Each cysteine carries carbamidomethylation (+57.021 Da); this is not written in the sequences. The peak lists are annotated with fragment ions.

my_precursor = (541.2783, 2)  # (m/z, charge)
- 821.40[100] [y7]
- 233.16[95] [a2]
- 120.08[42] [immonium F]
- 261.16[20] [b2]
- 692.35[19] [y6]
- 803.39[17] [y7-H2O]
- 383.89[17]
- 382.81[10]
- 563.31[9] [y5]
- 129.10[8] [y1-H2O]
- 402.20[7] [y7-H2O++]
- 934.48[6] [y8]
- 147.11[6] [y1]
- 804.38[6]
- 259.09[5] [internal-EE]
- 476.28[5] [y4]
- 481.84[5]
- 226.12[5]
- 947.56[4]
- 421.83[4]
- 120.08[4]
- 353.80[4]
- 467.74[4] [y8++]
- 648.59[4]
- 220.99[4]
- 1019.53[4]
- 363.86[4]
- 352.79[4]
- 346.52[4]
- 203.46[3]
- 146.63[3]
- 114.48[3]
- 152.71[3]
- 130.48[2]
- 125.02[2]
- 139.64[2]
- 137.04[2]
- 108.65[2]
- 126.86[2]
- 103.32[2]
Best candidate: FIEESSNKK, 99%
Modifications: none | Share of listed intensity explained: 76% | Backbone bonds with an ion: 6 of 8 | Organism: Flavobacterium johnsoniae | Order taken from the database: S6-K8

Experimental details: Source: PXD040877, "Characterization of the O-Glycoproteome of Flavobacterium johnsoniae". Species: Flavobacterium johnsoniae UW101. Sample conditions: strain: UW101; extract: SDS-PAGE gel bands, trypsin digest. Proteolysis was carried out with trypsin. Note that the instrument was Orbitrap Fusion Lumos.